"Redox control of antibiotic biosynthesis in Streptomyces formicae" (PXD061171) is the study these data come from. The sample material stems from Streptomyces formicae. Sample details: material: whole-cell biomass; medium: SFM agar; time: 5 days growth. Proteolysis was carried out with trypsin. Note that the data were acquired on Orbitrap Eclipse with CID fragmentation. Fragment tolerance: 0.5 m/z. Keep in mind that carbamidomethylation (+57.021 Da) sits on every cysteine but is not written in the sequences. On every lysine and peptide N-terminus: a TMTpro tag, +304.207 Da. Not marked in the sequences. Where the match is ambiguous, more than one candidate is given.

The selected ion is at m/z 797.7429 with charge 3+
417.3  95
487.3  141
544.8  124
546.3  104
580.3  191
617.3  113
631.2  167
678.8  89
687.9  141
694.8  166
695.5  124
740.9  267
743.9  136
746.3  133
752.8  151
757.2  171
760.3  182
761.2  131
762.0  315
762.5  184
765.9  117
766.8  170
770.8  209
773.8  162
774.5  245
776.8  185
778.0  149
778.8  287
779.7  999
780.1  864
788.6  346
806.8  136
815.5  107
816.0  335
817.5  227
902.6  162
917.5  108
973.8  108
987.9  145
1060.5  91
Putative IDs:
#1 TGGGLVIADAGDGWAEAEIER (0.90)
Modifications: only the fixed ones
Elemental formula: C97[13C]7H164N26[15N]2O36
Calculated mass: 2390.2039 Da
Mass error: +1.3 ppm
Share of listed intensity explained: 19%
Bonds covered: 10 of 20
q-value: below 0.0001
Annotated peaks: y3 (417.3), y4 (546.3), b10(2+) (580.3), y5 (617.3), b13(2+) (694.8), y6 (746.3), y7 (817.5), b7 (902.6), b8 (973.8), b18(2+) (987.9), y9 (1060.5)